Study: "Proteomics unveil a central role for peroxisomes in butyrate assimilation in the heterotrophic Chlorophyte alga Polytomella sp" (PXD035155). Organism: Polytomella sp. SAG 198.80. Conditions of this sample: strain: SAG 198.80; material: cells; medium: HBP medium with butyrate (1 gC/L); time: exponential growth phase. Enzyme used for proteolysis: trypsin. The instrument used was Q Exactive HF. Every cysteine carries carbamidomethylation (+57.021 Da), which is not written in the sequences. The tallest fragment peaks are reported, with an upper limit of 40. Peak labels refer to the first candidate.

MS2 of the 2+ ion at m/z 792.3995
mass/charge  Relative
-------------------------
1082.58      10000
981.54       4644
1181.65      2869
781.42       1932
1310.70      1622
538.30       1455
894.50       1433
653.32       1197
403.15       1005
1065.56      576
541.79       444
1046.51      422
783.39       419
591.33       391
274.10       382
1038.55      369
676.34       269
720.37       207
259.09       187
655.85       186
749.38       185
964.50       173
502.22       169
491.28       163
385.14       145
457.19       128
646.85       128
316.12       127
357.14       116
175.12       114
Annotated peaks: 175.12 y1 | 259.09 EE internal | 274.10 b3 | 316.12 GEE internal | 385.14 b4-18 | 403.15 b4 | 491.28 y8^2 | 502.22 b5 | 538.30 y4 | 541.79 y9^2 | 591.33 y10^2 | 646.85 y11-18^2 | 653.32 y5 | 655.85 y11^2 | 720.37 y12^2 | 781.42 y6 | 783.39 prec-18^2 | 894.50 y7 | 964.50 y8-17 | 981.54 y8 | 1065.56 y9-17 | 1082.58 y9 | 1181.65 y10 | 1310.70 y11
Possible identities:
1. SGEEVTSLKDYVTR	very strong, 99%
Mods: none; Chemical formula: C67H110N18O26; Precursor error: +0.4 ppm; Explained intensity: 95%; Backbone bonds with an ion: 10 of 13; Protein match: Histidine kinase/HSP90-like ATPase domain-containing protein (PPAR00522_LOCUS4329, A0A7S0YC02); Residues: 439-452; Observed mass: 1582.784 Da